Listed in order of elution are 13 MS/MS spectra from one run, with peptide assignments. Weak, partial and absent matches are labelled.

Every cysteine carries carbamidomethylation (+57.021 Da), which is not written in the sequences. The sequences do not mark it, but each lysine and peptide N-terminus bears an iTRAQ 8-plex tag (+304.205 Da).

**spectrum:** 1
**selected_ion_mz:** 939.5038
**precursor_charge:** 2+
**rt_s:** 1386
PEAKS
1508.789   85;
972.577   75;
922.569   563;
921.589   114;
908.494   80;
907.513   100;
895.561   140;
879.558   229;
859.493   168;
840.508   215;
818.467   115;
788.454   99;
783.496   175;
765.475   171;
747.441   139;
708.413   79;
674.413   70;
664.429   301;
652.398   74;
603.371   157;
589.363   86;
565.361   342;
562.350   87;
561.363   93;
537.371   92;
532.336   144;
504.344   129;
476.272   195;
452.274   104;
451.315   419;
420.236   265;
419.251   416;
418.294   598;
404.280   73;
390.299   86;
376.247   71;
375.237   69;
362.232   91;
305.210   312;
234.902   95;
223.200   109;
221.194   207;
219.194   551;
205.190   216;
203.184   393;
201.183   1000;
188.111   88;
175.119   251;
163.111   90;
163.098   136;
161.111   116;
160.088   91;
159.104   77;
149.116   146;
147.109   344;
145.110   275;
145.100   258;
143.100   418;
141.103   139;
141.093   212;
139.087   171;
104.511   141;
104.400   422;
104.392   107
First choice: GNLSAAAGFGM(ox)EK at M+1 (0.50)
Observed mass: 1876.993 Da (M+1 peak)
Ion assignments: 305.210 [whole tag] | 362.232 [b1] | 451.315 [y1] | 476.272 [b2] | 561.363 [a3] | 562.350 [y2-H2O] | 589.363 [b3] | 747.441 [b5] | 818.467 [b6]

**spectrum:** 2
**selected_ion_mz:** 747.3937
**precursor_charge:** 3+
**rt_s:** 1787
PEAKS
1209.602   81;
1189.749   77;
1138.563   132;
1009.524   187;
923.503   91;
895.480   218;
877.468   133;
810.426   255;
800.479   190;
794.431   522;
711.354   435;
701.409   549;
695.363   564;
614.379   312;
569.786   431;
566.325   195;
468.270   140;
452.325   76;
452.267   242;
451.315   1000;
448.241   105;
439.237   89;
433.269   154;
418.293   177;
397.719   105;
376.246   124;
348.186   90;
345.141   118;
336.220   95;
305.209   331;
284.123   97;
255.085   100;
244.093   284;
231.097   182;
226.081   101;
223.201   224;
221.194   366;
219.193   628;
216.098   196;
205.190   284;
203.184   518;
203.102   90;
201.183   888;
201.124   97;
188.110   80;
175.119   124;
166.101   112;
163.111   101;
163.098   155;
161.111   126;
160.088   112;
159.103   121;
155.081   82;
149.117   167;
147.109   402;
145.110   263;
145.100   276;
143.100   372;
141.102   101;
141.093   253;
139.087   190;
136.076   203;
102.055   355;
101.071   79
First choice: FNEVTNEATEVSYK at M+1 (0.99)
Observed mass: 2239.159 Da (M+1 peak)
Ion assignments: 102.055 [imm(E)] | 136.076 [imm(Y)] | 305.209 [whole tag] | 345.141 [internal TNE] | 451.315 [y1] | 566.325 [b2] | 614.379 [y2] | 695.363 [b3] | 701.409 [y3] | 794.431 [b4] | 800.479 [y4] | 877.468 [b5-H2O] | 895.480 [b5] | 1009.524 [b6] | 1138.563 [b7] | 1209.602 [b8]

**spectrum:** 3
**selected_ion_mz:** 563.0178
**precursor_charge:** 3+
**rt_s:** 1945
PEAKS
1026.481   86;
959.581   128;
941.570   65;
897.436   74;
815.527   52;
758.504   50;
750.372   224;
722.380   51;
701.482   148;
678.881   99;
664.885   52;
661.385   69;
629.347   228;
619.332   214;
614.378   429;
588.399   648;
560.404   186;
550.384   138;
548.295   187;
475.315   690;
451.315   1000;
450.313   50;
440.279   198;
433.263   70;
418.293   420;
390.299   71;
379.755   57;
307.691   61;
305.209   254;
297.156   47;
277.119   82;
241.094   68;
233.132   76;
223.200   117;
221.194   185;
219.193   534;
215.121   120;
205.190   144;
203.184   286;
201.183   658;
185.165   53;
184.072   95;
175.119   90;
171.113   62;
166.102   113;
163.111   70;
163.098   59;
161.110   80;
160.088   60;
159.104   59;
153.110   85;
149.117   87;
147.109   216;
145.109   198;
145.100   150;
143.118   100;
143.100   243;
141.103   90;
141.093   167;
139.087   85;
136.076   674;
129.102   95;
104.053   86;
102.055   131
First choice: IGIIGGSGLYK at M+1 (0.99)
Observed mass: 1686.032 Da (M+1 peak)
Ion assignments: 136.076 [imm(Y)] | 143.118 [internal GI-CO] | 171.113 [internal GI] | 305.209 [whole tag] | 307.691 [y2²⁺] | 390.299 [a1] | 418.293 [b1] | 451.315 [y1] | 475.315 [b2] | 560.404 [a3] | 588.399 [b3] | 614.378 [y2] | 701.482 [b4] | 758.504 [b5] | 815.527 [b6] | 941.570 [b8-H2O] | 959.581 [b8]

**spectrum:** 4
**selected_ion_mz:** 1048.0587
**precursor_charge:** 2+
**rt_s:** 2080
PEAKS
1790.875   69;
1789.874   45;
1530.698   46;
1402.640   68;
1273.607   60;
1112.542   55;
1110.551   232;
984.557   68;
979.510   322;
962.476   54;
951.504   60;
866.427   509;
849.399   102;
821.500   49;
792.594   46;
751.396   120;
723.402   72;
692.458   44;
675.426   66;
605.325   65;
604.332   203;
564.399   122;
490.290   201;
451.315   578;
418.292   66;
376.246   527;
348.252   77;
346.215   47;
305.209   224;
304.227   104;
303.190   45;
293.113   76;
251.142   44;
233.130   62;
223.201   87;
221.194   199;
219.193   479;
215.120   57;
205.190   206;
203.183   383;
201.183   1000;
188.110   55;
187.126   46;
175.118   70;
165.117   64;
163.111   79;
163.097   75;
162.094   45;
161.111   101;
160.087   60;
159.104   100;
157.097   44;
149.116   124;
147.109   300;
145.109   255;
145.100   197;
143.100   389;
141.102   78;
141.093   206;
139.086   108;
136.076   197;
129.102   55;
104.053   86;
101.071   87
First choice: ANNFDLMYEQIK at M+1 (0.99)
Observed mass: 2094.103 Da (M+1 peak)
Ion assignments: 101.071 [imm(Q)] | 104.053 [imm(M)] | 136.076 [imm(Y)] | 305.209 [whole tag] | 348.252 [a1] | 376.246 [b1] | 451.315 [y1] | 490.290 [b2] | 564.399 [y2] | 604.332 [b3] | 675.426 [y3-NH3] | 692.458 [y3] | 723.402 [a4] | 751.396 [b4] | 821.500 [y4] | 849.399 [b5-NH3] | 866.427 [b5] | 962.476 [b6-NH3] | 979.510 [b6] | 984.557 [y5] | 1110.551 [b7] | 1273.607 [b8] | 1402.640 [b9] | 1530.698 [b10]

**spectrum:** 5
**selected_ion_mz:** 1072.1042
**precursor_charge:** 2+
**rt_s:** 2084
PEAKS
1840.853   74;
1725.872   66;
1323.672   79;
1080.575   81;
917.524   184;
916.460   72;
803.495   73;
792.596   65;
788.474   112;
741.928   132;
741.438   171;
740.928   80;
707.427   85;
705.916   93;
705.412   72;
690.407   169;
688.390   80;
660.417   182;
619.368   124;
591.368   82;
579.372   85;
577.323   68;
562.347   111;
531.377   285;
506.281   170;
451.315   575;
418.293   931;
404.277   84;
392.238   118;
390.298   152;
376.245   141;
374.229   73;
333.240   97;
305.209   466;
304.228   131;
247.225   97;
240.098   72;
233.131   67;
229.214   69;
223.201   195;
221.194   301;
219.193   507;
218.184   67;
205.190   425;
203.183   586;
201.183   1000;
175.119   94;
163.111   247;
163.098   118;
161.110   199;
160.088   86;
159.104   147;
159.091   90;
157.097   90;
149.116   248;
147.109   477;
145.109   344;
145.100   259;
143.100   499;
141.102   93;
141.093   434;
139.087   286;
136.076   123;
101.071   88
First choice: ILEQEYQN(deam)LQQK (0.35); alternatively ILEQEYQNLQQK at M+1 (0.30); alternatively ILEQEYQ(deam)NLQQK (0.20)
The 1 Da shift has two readings: isotope or deamidation.
Observed mass: 2142.194 Da
Ion assignments (top candidate): 101.071 [imm(Q)] | 136.076 [imm(Y)] | 305.209 [whole tag] | 390.298 [a1] | 418.293 [b1] | 451.315 [y1] | 531.377 [b2] | 562.347 [y2-NH3] | 579.372 [y2] | 660.417 [b3] | 690.407 [y3-NH3] | 707.427 [y3] | 788.474 [b4] | 803.495 [y4-NH3] | 917.524 [b5] | 1080.575 [b6] | 1323.672 [b8] | 1725.872 [y11]

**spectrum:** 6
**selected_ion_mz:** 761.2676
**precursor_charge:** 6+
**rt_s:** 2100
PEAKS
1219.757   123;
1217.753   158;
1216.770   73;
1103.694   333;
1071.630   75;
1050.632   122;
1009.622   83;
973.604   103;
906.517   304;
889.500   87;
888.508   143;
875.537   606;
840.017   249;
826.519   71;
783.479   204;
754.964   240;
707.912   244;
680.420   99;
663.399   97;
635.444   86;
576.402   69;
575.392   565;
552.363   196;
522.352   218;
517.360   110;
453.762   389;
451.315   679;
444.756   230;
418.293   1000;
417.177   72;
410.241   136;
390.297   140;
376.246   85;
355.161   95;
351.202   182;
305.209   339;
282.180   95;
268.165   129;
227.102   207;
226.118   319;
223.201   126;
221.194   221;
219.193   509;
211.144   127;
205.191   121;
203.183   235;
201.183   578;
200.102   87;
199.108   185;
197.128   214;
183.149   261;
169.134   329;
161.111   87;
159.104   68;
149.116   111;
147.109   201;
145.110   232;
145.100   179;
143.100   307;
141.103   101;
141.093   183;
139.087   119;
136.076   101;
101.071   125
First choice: IVSIKPFN(deam)GIAPVATVSSASTPQPIAQSSPVPEQTK at M+2 (0.90)
Observed mass: 4561.562 Da (M+2 peak)
Ion assignments: 101.071 [imm(Q)] | 169.134 [internal PV-CO] | 183.149 [internal PI-CO] | 197.128 [internal PV] | 199.108 [internal TP] | 200.102 [internal AQ] | 211.144 [internal PI] | 226.118 [internal PQ] | 227.102 [internal PE] | 268.165 [internal APV] | 282.180 [internal IAP] | 305.209 [whole tag] | 355.161 [internal PEQ] | 390.297 [a1] | 410.241 [internal QPIA] | 417.177 [internal PFN(deam)G] | 418.293 [b1] | 444.756 [y5-H2O²⁺] | 451.315 [y1] | 453.762 [y5²⁺] | 517.360 [b2] | 552.363 [y2] | 575.392 [b5²⁺] | 576.402 [a3] | 663.399 [y3-NH3] | 680.420 [y3] | 754.964 [b8²⁺] | 783.479 [b9²⁺] | 840.017 [b10²⁺] | 875.537 [b11²⁺] | 888.508 [y5-H2O] | 889.500 [y5-NH3] | 906.517 [y5] | 973.604 [b13²⁺] | 1050.632 [b15-H2O²⁺]

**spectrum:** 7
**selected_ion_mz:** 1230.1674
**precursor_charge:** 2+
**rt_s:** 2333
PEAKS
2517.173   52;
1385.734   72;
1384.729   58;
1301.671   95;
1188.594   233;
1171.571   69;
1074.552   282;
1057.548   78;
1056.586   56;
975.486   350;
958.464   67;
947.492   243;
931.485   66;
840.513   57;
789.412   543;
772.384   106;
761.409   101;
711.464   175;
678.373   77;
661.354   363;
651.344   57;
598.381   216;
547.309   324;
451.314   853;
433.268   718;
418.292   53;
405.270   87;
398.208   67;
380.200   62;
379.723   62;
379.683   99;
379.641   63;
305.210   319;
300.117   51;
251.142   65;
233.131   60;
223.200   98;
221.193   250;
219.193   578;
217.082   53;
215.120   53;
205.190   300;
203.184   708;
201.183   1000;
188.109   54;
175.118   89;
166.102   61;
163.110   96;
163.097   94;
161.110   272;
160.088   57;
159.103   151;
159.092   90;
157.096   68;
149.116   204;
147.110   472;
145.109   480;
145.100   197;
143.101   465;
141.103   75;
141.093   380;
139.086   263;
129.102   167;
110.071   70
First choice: QNNQWVNITSEELFK at M+1 (0.99)
Observed mass: 2458.320 Da (M+1 peak)
Ion assignments: 159.092 [imm(W)] | 305.210 [whole tag] | 405.270 [a1] | 433.268 [b1] | 451.314 [y1] | 547.309 [b2] | 598.381 [y2] | 661.354 [b3] | 711.464 [y3] | 761.409 [a4] | 772.384 [b4-NH3] | 789.412 [b4] | 840.513 [y4] | 947.492 [y13-H2O²⁺] | 958.464 [b5-NH3] | 975.486 [b5] | 1056.586 [y6] | 1074.552 [b6] | 1171.571 [b7-NH3] | 1188.594 [b7] | 1301.671 [b8]

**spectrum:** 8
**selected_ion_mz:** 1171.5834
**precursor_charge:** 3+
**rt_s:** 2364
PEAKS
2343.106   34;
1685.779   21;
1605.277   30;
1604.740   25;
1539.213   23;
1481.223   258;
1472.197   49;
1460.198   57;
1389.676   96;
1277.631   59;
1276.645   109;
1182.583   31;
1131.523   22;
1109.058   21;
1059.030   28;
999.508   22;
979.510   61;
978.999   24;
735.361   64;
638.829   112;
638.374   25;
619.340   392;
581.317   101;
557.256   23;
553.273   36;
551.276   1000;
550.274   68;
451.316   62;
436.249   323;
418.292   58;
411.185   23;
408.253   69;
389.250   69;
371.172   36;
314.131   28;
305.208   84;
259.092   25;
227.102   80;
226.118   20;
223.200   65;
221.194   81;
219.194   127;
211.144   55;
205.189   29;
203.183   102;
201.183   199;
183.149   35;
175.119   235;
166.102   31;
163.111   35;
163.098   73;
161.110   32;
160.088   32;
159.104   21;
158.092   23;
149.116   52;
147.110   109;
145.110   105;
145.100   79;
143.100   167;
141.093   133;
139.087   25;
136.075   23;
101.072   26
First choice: MN(deam)PSPESTFVCPIIIEDDRTGLDTETIR at M+1 (0.90)
Observed mass: 3511.728 Da (M+1 peak)
Ion assignments: 158.092 [y1-NH3] | 175.119 [y1] | 183.149 [internal PI-CO] | 211.144 [internal PI] | 227.102 [internal PE] | 314.131 [internal SPE] | 371.172 [internal CPI] | 389.250 [y3] | 408.253 [a1] | 411.185 [internal PSPE] | 436.249 [b1] | 551.276 [b2] | 581.317 [y10²⁺] | 619.340 [y5] | 638.829 [y11²⁺] | 735.361 [b4] | 978.999 [y17²⁺] | 1059.030 [y18²⁺] | 1131.523 [b8-H2O] | 1276.645 [y11] | 1389.676 [b22²⁺] | 1472.197 [y26-H2O²⁺] | 1481.223 [y26²⁺]

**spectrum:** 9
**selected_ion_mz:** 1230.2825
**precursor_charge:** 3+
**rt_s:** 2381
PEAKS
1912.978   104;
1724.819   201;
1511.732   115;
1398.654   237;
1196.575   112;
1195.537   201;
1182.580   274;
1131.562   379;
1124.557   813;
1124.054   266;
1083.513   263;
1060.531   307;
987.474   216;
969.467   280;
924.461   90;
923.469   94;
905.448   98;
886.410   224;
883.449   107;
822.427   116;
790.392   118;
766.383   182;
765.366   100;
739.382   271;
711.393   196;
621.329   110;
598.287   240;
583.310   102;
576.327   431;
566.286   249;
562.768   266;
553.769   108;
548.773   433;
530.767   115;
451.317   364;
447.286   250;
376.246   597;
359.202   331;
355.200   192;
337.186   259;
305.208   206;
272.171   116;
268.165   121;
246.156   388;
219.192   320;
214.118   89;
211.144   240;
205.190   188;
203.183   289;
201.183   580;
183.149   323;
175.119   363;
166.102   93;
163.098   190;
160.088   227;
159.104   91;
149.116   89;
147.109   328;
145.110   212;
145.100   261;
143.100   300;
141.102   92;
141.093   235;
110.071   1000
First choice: AAEYM(ox)THAPLGSLNSVGGVITDVNSFNYVSPR at M+2 (0.85); alternatively AAEYM(ox)THAPLGSLN(deam)SVGGVITDVNSFNYVSPR at M+1 (0.15)
The 1 Da shift has two readings: isotope or deamidation.
Observed mass: 3687.826 Da (M+2 peak)
Ion assignments (top candidate): 110.071 [imm(H)] | 175.119 [y1] | 183.149 [internal PL-CO] | 211.144 [internal PL] | 214.118 [internal VN] | 268.165 [internal PLG] | 272.171 [y2] | 305.208 [whole tag] | 359.202 [y3] | 376.246 [b1] | 447.286 [b2] | 553.769 [b7-H2O²⁺] | 562.768 [b7²⁺] | 576.327 [b3] | 598.287 [b8²⁺] | 621.329 [y5] | 711.393 [a4] | 739.382 [b4] | 766.383 [b12-H2O²⁺] | 822.427 [b5-CH4SO] | 886.410 [b5] | 923.469 [b15-H2O²⁺] | 969.467 [y8] | 987.474 [b6] | 1060.531 [y20-H2O²⁺] | 1083.513 [y9] | 1131.562 [b8-CH4SO] | 1182.580 [y10] | 1398.654 [y12] | 1511.732 [y13] | 1724.819 [y16]

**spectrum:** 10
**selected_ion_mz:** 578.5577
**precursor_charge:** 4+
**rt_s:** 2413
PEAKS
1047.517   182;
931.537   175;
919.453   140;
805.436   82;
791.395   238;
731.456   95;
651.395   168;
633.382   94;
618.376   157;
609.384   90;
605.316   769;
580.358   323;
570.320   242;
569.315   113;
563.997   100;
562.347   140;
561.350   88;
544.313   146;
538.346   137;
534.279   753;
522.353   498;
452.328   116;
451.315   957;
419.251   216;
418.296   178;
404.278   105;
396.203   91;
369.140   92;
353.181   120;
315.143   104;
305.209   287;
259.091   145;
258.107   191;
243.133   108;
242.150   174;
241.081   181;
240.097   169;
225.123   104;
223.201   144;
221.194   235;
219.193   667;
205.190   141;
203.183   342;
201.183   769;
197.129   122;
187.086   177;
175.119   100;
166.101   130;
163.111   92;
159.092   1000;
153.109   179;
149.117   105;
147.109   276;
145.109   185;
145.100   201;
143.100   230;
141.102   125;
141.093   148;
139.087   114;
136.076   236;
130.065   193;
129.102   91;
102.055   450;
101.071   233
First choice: NDAWQQLQEELEAK at M+1 (0.95)
Observed mass: 2310.202 Da (M+1 peak)
Ion assignments: 101.071 [imm(Q)] | 102.055 [imm(E)] | 159.092 [imm(W)] | 305.209 [whole tag] | 419.251 [b1] | 451.315 [y1] | 522.353 [y2] | 534.279 [b2] | 605.316 [b3] | 633.382 [y3-H2O] | 651.395 [y3] | 791.395 [b4] | 919.453 [b5] | 1047.517 [b6]

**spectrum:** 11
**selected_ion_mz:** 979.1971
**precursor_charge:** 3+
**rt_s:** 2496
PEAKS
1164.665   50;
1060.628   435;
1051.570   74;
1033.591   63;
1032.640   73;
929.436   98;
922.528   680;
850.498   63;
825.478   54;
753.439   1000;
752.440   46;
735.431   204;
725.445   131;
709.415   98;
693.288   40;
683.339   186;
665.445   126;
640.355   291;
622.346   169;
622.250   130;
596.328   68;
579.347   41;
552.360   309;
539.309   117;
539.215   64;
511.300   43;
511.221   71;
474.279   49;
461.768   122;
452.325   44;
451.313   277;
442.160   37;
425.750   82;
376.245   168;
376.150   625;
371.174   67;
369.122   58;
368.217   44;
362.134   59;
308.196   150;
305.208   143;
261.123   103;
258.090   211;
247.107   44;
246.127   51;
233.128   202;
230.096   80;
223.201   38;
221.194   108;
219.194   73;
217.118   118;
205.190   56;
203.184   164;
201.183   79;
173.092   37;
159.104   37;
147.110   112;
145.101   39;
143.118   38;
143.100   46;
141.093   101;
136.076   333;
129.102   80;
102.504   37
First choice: AYTLPPLPYDYTALEPCITK at M+1 (0.99)
Observed mass: 2934.569 Da (M+1 peak)
Ion assignments: 136.076 [imm(Y)] | 173.092 [internal TA] | 230.096 [internal PC-CO] | 233.128 [internal PY-CO] | 258.090 [internal PC] | 261.123 [internal PY] | 308.196 [internal LPP] | 371.174 [internal PCI] | 376.150 [internal PYD] | 376.245 [b1] | 442.160 [internal YDY] | 451.313 [y1] | 461.768 [y5²⁺] | 539.309 [b2] | 552.360 [y2] | 622.346 [b3-H2O] | 640.355 [b3] | 665.445 [y3] | 683.339 [internal PPLPYD] | 725.445 [a4] | 735.431 [b4-H2O] | 753.439 [b4] | 825.478 [y4] | 850.498 [b5] | 922.528 [y5] | 1032.640 [a7] | 1051.570 [y6] | 1060.628 [b7] | 1164.665 [y7]

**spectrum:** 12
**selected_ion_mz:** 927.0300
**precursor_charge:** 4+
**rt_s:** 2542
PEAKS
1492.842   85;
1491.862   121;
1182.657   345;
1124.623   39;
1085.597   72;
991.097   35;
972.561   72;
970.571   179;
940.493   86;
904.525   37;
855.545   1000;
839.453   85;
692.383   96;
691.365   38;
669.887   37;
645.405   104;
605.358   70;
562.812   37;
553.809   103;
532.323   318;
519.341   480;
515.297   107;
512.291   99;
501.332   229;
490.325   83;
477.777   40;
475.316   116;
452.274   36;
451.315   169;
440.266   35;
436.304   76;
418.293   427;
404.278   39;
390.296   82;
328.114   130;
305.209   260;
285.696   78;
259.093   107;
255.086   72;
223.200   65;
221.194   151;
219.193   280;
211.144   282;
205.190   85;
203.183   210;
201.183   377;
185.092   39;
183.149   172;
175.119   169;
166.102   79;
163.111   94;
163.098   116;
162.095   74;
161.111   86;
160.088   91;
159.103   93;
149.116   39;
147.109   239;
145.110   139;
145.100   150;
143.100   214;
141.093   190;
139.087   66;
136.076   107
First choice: ITPPTTGSTITFSDGKPLVPDDPIIPFIR at M+1 (0.90)
Observed mass: 3704.091 Da (M+1 peak)
Ion assignments: 175.119 [y1] | 183.149 [internal PL-CO] | 211.144 [internal PL] | 305.209 [whole tag] | 328.114 [internal PDD] | 390.296 [a1] | 418.293 [b1] | 490.325 [internal GK] | 501.332 [b2-H2O] | 515.297 [y4-NH3] | 519.341 [b2] | 532.323 [y4] | 605.358 [internal DGK] | 645.405 [y5] | 692.383 [internal SDGK] | 855.545 [y7] | 970.571 [y8] | 972.561 [b7] | 991.097 [y15²⁺] | 1085.597 [y9] | 1182.657 [y10] | 1491.862 [y13]

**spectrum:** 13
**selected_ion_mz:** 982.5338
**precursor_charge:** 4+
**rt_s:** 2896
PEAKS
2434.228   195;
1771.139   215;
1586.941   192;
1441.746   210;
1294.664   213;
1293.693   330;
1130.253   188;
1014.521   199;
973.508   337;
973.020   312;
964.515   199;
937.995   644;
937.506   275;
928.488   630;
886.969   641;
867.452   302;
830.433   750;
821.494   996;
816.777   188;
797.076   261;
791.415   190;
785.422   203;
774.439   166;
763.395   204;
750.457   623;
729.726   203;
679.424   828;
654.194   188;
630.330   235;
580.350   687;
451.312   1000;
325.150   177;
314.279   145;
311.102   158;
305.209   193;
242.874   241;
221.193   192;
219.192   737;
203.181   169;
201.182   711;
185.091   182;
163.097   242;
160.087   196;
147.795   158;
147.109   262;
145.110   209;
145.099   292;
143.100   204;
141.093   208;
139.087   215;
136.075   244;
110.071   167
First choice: FAAGTDAIAHTLADLTATGTTTIIGGGDSVAAVEK at M+2 (0.90)
Observed mass: 3926.106 Da (M+2 peak)
Ion assignments: 110.071 [imm(H)] | 305.209 [whole tag] | 451.312 [y1] | 580.350 [y2] | 630.330 [b10²⁺] | 679.424 [y3] | 750.457 [y4] | 821.494 [y5] | 830.433 [b14²⁺] | 867.452 [b6] | 886.969 [b15²⁺] | 928.488 [b16-H2O²⁺] | 937.506 [b16²⁺] | 973.020 [b17²⁺] | 1014.521 [b18-H2O²⁺] | 1293.693 [y11]

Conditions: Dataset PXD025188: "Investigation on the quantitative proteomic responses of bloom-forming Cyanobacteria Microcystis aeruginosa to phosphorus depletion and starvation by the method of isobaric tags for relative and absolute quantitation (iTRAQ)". This sample is of Microcystis aeruginosa origin. The study asks how phosphorus limitation changes the proteome of the bloom-forming cyanobacterium Microcystis aeruginosa FACHB-905 and its microcystin production. Cultures were grown for 7 days at 5.4, 0.054 or 0 mg/L phosphorus, and biological replicates were combined in one 8-plex iTRAQ experiment. The runs are the 15 SCX fractions of that single labelled mixture. Cells ground in liquid nitrogen, TCA/acetone precipitation, SDT lysis, FASP trypsin digestion, 8-plex iTRAQ labelling, pooled, SCX fractionation into 15 fractions, C18 nanoLC-MS/MS (60 min) on Q Exactive, positive mode, top-10 HCD. Enzymatic digestion was performed using trypsin. MS/MS on Q Exactive HF, fragmentation by HCD.